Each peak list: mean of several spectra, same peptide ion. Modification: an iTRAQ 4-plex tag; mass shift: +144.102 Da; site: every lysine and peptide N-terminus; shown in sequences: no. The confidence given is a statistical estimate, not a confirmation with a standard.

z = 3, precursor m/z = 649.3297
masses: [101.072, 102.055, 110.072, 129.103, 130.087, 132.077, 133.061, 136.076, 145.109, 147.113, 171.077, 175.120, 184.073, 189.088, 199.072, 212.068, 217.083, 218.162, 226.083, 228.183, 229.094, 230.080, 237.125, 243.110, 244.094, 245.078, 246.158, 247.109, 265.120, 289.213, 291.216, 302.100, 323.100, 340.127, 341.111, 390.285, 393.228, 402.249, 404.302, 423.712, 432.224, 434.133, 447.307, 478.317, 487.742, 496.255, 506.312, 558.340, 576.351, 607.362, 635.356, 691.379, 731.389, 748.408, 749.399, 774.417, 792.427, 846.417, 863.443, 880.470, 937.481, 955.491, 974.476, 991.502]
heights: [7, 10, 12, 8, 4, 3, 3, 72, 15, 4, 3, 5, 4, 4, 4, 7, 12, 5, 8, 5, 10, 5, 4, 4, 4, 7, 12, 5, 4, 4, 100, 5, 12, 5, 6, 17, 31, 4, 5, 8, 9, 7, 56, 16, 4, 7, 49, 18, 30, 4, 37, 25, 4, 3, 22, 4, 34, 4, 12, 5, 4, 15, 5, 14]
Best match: TFLENNQYTDEGVK (very strong, 99%)
Molecular formula: C80[13C]6H132N20[15N]2O29
Share of listed intensity explained: 83%
Backbone bonds with an ion: 13 of 13
Peaks accounted for:
| m/z | ion |
|---|---|
| 101.072 | imm Q |
| 102.055 | imm E |
| 136.076 | imm Y |
| 145.109 | tag ion |
| 189.088 | internal TD-CO |
| 199.072 | internal TD-H2O |
| 217.083 | internal TD |
| 218.162 | a1 |
| 226.083 | internal EN-H2O |
| 229.094 | internal NN |
| 237.125 | internal YT-CO |
| 243.110 | internal NQ |
| 244.094 | internal EN |
| 245.078 | internal DE |
| 246.158 | b1 |
| 247.109 | internal YT-H2O |
| 265.120 | internal YT |
| 291.216 | y1 |
| 302.100 | internal DEG |
| 390.285 | y2 |
| 393.228 | b2 |
| 447.307 | y3 |
| 478.317 | a3 |
| 506.312 | b3 |
| 558.340 | y4-H2O |
| 576.351 | y4 |
| 607.362 | a4 |
| 635.356 | b4 |
| 691.379 | y5 |
| 731.389 | b5-H2O |
| 749.399 | b5 |
| 774.417 | y6-H2O |
| 792.427 | y6 |
| 846.417 | b6-NH3 |
| 863.443 | b6 |
| 937.481 | y7-H2O |
| 955.491 | y7 |
| 974.476 | b7-NH3 |
| 991.502 | b7 |

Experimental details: In terms of species, the sample is from Plasmodium falciparum. The experiment used HCD for fragmentation.